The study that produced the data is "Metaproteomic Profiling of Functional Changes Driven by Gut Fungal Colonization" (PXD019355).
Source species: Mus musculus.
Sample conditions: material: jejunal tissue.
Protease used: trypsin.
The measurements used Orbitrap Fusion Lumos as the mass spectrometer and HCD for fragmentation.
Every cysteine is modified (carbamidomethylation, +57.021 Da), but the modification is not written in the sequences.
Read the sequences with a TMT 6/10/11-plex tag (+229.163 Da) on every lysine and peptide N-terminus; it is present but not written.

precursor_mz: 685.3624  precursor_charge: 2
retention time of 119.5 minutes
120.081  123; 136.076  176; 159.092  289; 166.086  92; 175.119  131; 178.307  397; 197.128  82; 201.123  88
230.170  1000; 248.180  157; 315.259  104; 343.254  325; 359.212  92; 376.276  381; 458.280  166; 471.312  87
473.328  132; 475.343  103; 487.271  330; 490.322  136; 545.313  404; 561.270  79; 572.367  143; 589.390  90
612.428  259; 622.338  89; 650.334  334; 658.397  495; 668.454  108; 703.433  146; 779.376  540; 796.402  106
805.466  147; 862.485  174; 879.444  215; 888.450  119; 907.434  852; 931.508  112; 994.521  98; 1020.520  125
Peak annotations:
230.170  tag ion
907.434  b5
779.376  b4
650.334  b3
487.271  b2
879.444  a5
136.076  imm. Y
1020.520  b6
120.081  imm. F
166.086  y1
359.212  b1
622.338  a3
Matches:
1) EQYEQILAF, confident, 99%
Modifications: only the fixed ones | Elemental formula: C61[13C]4H97N12[15N]O19 | Precursor mass error: -1.9 ppm | Bonds covered: 7 of 8 | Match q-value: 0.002